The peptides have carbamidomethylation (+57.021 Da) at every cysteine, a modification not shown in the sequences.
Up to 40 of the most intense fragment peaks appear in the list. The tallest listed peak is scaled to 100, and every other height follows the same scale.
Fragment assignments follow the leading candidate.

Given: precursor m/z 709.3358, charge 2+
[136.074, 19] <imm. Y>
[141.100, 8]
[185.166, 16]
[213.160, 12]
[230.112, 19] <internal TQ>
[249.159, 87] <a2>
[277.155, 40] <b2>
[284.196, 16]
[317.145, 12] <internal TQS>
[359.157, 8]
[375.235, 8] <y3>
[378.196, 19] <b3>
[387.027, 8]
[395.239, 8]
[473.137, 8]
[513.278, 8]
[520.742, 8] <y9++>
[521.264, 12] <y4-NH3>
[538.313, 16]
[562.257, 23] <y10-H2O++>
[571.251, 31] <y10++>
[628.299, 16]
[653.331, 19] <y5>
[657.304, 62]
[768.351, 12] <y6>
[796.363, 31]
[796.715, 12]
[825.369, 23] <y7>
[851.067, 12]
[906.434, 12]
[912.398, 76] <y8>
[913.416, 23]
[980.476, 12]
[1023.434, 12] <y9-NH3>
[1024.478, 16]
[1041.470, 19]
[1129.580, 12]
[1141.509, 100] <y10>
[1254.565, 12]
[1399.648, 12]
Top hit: YITQSGDDYTVR
Conf.: 0.99
Chemical formula: C61H92N16O23; Explained intensity: 60%; Observed mass: 1416.657 Da; Order taken from the database: Y1-I2, D8-Y9, T10-R12

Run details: Experimental condition: organism: Schwanniomyces etchellsii; strain: CECT 11406; material: yeast cells. Digestion protease: trypsin. Instrument = TripleTOF 6600+.